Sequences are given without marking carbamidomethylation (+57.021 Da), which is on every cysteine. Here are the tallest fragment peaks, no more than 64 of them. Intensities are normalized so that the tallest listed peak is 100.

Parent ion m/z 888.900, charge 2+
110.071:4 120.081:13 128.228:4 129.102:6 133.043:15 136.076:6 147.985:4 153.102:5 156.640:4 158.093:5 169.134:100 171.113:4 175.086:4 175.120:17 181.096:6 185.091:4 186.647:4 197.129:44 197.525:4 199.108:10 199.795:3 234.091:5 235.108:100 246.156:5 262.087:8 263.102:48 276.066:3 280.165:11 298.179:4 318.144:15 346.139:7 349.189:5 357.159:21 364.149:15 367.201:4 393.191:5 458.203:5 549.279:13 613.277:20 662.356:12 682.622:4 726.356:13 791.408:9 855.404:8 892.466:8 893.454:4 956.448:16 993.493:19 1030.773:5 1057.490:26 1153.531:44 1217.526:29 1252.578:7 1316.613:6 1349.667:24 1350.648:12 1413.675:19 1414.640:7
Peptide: DFTPVCTTELGYM[Oxidation]AR
Match confidence: very high
Modified residues: oxidation on M13; Chemical formula: C76H117N19O26S2; Theoretical neutral mass: 1775.7859 Da; Intensity explained: 77%; Bond coverage: 12 of 14; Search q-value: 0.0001; Protein match: Peroxiredoxin (H16_B2239, Q0JZ03); Measured neutral mass: 1775.785 Da; Residues the ladder does not order: D1-F2, G11-Y12
Labelled peaks:
175.120 y1+
246.156 y2+
393.191 y3+
613.277 y5+
726.356 y6+
855.404 y7+
956.448 y8+
1057.490 y9+
1217.526 y10+
1316.613 y11+
263.102 b2+
364.149 b3+
158.093 y1-NH3+
549.279 y5-CH4SO+
791.408 y7-CH4SO+
993.493 y9-CH4SO+
1153.531 y10-CH4SO+
346.139 b3-H2O+
235.108 a2+
169.134 internal PV-CO
171.113 internal LG
181.096 internal TP-H2O
197.129 internal PV
199.108 internal TP
234.091 internal CT-CO
262.087 internal CT
357.159 internal PVC
458.203 internal TPVC
120.081 imm(F)
133.043 imm(C(cam))
136.076 imm(Y)

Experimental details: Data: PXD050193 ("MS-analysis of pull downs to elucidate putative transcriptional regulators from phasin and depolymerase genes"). The specimen is from Cupriavidus necator H16. Experimental condition: strain: Re2058/pCB113 (derived from H16); material: promoter pull-down eluate from crude protein extract; medium: mineral salts medium with canola oil and urea; treatment: promoter DNA pull-down. Proteolysis was carried out with trypsin. The mass spectrometer was Q Exactive HF. Processing: isotope clusters collapsed and converted to charge 1; other peaks left as measured.